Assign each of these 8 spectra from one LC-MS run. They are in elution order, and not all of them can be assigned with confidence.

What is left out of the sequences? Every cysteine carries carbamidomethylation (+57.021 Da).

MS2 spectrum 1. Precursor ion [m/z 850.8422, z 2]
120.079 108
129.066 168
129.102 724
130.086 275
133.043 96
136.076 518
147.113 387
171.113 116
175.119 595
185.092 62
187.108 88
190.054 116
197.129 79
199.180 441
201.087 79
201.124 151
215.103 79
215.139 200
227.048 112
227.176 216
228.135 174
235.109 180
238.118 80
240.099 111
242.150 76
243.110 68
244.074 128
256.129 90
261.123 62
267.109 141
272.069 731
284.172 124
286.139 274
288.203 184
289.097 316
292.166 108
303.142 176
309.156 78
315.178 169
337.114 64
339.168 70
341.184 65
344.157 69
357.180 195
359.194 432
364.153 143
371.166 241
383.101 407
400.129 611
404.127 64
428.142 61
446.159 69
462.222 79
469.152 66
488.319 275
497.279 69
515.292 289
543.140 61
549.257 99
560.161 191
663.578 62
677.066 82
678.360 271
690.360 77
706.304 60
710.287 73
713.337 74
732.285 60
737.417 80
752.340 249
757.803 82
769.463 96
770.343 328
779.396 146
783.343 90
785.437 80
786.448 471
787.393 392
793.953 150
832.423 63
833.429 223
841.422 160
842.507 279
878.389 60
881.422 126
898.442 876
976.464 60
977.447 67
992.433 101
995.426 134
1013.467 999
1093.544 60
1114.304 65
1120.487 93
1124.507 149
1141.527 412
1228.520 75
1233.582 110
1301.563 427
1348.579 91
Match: CQQ[Ammonia-loss]CQDGYYRPDK
Conf.: 60%
Competing matches: CQ[Ammonia-loss]QCQDGYYRPDK (prob. 10%)
Explained peaks (best match): [(147.113, "y(1)"), (359.194, "y(3)"), (515.292, "y(4)"), (678.360, "y(5)"), (841.422, "y(6)"), (898.442, "y(7)"), (1013.467, "y(8)"), (1141.527, "y(9)"), (1301.563, "y(10)"), (289.097, "b(2)"), (400.129, "b(3)"), (560.161, "b(4)"), (129.102, "y(1)-H2O"), (130.086, "y(1)-NH3"), (341.184, "y(3)-H2O"), (497.279, "y(4)-H2O"), (881.422, "y(7)-NH3"), (1124.507, "y(9)-NH3"), (272.069, "b(2)-NH3"), (383.101, "b(3)-NH3"), (543.140, "b(4)-NH3"), (133.043, "a(1)"), (240.099, "internal QQ[Ammonia-loss]"), (404.127, "internal CQD"), (136.076, "imm(Y)")]

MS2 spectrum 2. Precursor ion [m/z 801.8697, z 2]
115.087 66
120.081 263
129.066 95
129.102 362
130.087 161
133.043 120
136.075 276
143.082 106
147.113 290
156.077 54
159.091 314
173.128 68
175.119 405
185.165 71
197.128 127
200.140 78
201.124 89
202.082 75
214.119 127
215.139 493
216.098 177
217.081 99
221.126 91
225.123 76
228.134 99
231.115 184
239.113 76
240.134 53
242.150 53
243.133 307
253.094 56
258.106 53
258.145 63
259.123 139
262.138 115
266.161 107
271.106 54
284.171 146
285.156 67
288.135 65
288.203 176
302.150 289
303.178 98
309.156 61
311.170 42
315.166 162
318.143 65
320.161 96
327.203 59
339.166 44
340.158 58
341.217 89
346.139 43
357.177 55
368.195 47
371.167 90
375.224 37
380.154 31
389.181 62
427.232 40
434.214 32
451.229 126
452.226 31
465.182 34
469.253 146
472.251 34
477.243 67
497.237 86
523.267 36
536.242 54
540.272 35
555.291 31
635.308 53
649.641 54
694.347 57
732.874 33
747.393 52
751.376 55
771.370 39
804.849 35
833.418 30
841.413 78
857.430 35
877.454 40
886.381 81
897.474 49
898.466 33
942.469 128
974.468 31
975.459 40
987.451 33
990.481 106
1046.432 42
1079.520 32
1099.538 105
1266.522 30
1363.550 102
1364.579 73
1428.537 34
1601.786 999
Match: WTNTSDEWLGQHK with an M+1 precursor
Conf.: 70%
Explained peaks: [(147.113, "y(1)"), (284.171, "y(2)"), (469.253, "y(4)"), (897.474, "y(7)"), (1099.538, "y(9)"), (288.135, "b(2)"), (129.102, "y(1)-H2O"), (130.087, "y(1)-NH3"), (266.161, "y(2)-H2O"), (452.226, "y(4)-NH3"), (751.376, "y(6)-NH3"), (159.091, "imm(W)")]

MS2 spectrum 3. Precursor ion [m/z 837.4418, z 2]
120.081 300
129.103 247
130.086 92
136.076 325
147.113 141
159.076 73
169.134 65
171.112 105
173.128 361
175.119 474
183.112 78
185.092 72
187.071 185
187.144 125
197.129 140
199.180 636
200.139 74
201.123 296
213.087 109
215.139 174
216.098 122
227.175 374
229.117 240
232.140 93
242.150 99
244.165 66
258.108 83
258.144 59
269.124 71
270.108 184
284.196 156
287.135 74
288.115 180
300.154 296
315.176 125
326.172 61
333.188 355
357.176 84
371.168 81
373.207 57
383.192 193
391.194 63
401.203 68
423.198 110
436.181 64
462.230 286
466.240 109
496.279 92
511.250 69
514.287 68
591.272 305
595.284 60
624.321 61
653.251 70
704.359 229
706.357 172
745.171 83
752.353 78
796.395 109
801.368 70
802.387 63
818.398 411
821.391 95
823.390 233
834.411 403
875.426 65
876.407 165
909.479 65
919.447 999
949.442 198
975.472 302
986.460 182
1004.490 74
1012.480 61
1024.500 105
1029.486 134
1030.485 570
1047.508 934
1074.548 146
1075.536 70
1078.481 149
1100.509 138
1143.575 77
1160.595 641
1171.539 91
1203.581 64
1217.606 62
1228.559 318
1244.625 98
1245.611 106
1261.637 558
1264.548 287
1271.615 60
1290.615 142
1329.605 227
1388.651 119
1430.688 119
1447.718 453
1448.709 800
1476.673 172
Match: ILGQ[Deamidated]TLQTNLEETGR
Conf.: 98%
Precursor mass error: +3.5 ppm
Order not shown by the fragments: none
Explained peaks: [(175.119, "y(1)"), (232.140, "y(2)"), (333.188, "y(3)"), (462.230, "y(4)"), (591.272, "y(5)"), (704.359, "y(6)"), (818.398, "y(7)"), (919.447, "y(8)"), (1047.508, "y(9)"), (1160.595, "y(10)"), (1261.637, "y(11)"), (227.175, "b(2)"), (284.196, "b(3)"), (514.287, "b(5)"), (315.176, "y(3)-H2O"), (801.368, "y(7)-NH3"), (1029.486, "y(9)-H2O"), (1030.485, "y(9)-NH3"), (1430.688, "y(13)-NH3"), (496.279, "b(5)-H2O"), (199.180, "a(2)"), (159.076, "internal TG"), (171.112, "internal LG"), (187.071, "internal GQ[Deamidated]"), (187.144, "internal TL-CO"), (197.129, "internal TL-H2O"), (215.139, "internal TL"), (216.098, "internal TN"), (242.150, "internal LQ"), (300.154, "internal LGQ[Deamidated]"), (357.176, "internal NLE"), (401.203, "internal LGQ[Deamidated]T")]

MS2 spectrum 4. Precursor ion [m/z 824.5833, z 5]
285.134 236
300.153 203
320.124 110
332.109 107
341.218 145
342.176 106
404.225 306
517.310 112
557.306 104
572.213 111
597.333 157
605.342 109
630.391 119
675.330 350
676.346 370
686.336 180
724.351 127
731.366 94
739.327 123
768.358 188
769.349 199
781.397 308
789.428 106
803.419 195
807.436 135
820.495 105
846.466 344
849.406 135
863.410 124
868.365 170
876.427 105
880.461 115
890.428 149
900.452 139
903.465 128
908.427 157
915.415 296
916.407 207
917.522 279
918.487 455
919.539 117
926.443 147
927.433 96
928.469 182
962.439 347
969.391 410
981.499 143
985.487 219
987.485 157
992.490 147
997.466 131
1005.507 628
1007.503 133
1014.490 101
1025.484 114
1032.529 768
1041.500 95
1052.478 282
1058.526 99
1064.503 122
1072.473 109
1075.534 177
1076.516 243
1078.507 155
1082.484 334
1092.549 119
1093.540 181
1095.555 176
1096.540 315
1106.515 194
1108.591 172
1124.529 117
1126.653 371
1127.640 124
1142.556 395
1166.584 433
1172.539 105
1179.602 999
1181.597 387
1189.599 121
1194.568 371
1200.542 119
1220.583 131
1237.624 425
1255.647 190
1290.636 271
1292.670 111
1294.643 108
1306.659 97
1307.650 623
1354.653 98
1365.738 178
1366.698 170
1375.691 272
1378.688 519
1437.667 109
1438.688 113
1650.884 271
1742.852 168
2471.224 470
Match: DQNGFFDSTQHHFEDKTDLLKEDDIHSEITGEEIK with an M+1 precursor
Conf.: 30%
Competing matches: DQN[Deamidated]GFFDSTQHHFEDKTDLLKEDDIHSEITGEEIK (prob. 25%)
Explained peaks (best match): [(676.346, "y(6)"), (789.428, "y(7)"), (918.487, "y(8)"), (1005.507, "y(9)"), (1142.556, "y(10)"), (1255.647, "y(11)"), (1742.852, "y(15)"), (928.469, "y(16)++"), (900.452, "y(8)-H2O"), (987.485, "y(9)-H2O"), (1237.624, "y(11)-H2O"), (863.410, "y(15)-NH3++")]

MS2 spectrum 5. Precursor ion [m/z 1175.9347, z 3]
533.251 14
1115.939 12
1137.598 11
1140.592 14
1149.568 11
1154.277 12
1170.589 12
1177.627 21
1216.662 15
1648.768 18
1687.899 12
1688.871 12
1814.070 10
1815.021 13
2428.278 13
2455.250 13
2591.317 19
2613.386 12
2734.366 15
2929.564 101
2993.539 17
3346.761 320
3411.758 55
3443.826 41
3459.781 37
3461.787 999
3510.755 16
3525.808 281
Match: DGFGRPFAGGESVSQRPVVITSPIYGSM[Oxidation]TGIIGR with an M+1 precursor
Conf.: 55%
Explained peaks: [(533.251, "b(5)"), (1648.768, "b(16)"), (2455.250, "b(24)"), (1216.662, "y(12)-CH4SO"), (2613.386, "y(26)-CH4SO"), (1154.277, "parent-CH4SO+++")]

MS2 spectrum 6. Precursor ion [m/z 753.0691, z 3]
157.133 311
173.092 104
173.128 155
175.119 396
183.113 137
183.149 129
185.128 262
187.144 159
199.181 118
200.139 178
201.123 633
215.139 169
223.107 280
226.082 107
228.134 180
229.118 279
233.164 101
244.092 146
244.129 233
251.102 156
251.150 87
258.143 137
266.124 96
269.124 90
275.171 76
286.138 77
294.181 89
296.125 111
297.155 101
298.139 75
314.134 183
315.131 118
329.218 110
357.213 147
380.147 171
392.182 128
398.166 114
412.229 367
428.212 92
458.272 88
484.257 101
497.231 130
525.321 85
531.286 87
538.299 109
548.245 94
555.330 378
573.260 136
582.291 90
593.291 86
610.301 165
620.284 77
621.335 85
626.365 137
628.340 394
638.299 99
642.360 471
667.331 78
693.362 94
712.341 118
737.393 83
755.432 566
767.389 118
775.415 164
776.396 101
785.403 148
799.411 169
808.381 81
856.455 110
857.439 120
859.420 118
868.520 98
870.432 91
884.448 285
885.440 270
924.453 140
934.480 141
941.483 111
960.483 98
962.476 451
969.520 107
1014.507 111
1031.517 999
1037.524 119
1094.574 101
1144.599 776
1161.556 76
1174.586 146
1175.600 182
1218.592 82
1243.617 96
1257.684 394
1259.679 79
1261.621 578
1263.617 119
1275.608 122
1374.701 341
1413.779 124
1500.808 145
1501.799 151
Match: ITVHFSNYPTDLLLSPPVSR with an M+1 precursor
Conf.: 99%
Order not shown by the fragments: I1-T2, V3-N7, P9-D11, P17-S19
Explained peaks: [(175.119, "y(1)"), (458.272, "y(4)"), (555.330, "y(5)"), (642.360, "y(6)"), (755.432, "y(7)"), (868.520, "y(8)"), (215.139, "b(2)"), (799.411, "b(7)"), (962.476, "b(8)"), (1275.608, "b(11)"), (638.299, "b(11)++"), (1501.799, "b(13)"), (538.299, "y(5)-NH3"), (187.144, "a(2)"), (934.480, "a(8)")]

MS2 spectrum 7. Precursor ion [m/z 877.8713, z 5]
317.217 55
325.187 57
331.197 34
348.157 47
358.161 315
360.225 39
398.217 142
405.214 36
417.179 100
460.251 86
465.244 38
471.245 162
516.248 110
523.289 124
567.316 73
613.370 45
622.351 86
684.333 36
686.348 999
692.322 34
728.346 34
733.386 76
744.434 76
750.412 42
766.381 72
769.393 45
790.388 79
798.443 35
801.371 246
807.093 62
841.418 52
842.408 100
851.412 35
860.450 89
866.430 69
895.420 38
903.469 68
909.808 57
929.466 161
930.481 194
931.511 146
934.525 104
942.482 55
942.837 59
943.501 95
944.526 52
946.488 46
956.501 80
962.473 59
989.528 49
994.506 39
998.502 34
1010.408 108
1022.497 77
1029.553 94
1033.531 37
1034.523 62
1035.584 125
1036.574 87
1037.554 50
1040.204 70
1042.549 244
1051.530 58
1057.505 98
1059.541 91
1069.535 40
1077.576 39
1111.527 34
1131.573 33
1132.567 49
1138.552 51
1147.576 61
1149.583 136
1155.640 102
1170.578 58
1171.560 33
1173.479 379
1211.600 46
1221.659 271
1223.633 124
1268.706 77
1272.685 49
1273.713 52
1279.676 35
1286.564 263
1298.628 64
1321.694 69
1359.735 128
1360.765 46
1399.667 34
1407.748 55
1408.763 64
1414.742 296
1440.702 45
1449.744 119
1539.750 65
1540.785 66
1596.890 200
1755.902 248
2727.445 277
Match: YQLADHITDLQAAVKPQLAGQHLVDVYQILLKDPEGEVR with an M+1 precursor
Conf.: 25%
Competing matches: YQLADHITDLQAAVKPQ[Deamidated]LAGQHLVDVYQILLKDPEGEVR (prob. 20%); YQLADHITDLQAAVKPQLAGQ[Deamidated]HLVDVYQILLKDPEGEVR (prob. 20%); YQLADHITDLQAAVKPQLAGQHLVDVYQ[Deamidated]ILLKDPEGEVR (prob. 20%)
Explained peaks (best match): [(460.251, "y(4)"), (686.348, "y(6)"), (801.371, "y(7)"), (929.466, "y(8)"), (465.244, "y(8)++"), (1042.549, "y(9)"), (1155.640, "y(10)"), (1268.706, "y(11)"), (1029.553, "y(28)+++"), (1407.748, "y(38)+++"), (405.214, "b(3)"), (728.346, "b(6)"), (841.418, "b(7)"), (942.482, "b(8)"), (1057.505, "b(9)"), (1170.578, "b(10)"), (1298.628, "b(11)"), (1440.702, "b(13)"), (1539.750, "b(14)"), (1755.902, "y(15)-H2O"), (1414.742, "y(25)-NH3++")]

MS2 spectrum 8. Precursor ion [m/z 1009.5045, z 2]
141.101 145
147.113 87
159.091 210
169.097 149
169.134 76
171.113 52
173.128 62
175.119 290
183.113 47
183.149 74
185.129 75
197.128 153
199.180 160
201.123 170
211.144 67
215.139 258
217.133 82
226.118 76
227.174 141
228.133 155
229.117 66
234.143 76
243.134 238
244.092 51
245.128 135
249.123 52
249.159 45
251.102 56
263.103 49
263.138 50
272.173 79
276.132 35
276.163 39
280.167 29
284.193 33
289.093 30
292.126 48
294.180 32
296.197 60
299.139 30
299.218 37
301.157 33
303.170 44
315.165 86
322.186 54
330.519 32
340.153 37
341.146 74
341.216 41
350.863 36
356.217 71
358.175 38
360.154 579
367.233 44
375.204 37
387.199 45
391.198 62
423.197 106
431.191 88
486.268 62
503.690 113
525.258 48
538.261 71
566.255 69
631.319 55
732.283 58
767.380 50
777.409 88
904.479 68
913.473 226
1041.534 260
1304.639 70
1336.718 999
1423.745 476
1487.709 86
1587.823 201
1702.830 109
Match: APFDYSPVVQYVISEFR with an M+1 precursor
Conf.: 99%
Order not shown by the fragments: A1-P2, F3-D4, P7-V9, Y11-I13, S14-E15
Explained peaks: [(175.119, "y(1)"), (322.186, "y(2)"), (538.261, "y(4)"), (913.473, "y(7)"), (1041.534, "y(8)"), (1336.718, "y(11)"), (1423.745, "y(12)"), (169.097, "b(2)"), (431.191, "b(4)"), (141.101, "a(2)"), (296.197, "internal PVV"), (360.154, "internal PFD"), (391.198, "internal VQY")]

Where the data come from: Sample: Schistosoma mansoni. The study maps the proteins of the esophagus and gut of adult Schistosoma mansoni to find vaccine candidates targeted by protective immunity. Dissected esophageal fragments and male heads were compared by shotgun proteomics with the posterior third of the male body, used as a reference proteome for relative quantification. Sample conditions: material: male head; time: adult, 45 days after mouse infection; sex: male. Protease for the digest: trypsin.